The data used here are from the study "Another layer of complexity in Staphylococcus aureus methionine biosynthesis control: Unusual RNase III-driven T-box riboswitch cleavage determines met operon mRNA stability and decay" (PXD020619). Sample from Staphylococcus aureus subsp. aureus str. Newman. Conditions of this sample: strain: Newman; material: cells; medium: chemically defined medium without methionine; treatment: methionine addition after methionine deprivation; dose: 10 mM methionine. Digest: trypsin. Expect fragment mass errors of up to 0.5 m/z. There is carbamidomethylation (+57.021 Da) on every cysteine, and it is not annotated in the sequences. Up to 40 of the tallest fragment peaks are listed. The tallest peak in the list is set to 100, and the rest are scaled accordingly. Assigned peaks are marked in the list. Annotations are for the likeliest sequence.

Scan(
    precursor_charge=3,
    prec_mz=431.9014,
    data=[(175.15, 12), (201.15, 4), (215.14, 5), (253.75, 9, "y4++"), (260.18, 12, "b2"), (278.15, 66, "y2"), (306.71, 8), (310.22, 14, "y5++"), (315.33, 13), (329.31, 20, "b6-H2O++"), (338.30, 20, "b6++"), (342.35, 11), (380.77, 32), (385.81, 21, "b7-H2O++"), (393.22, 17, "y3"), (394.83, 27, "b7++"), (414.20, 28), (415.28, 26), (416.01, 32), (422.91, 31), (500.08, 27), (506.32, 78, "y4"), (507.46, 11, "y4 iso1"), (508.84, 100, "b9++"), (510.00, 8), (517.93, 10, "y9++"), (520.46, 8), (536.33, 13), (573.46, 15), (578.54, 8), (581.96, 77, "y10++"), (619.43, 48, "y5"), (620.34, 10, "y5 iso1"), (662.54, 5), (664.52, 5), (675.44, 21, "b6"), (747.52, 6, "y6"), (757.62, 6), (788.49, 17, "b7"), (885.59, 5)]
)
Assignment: MKTVSQLIDMK, 99%
Formula: C55H100N14O17S2; Theoretical neutral mass: 1292.6832 Da; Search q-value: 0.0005; Protein: 3-methyl-2-oxobutanoate hydroxymethyltransferase (panB, A6QK86); Position in protein: 1-11; Observed mass: 1292.682 Da; Order taken from the database: T3-S5, M10-K11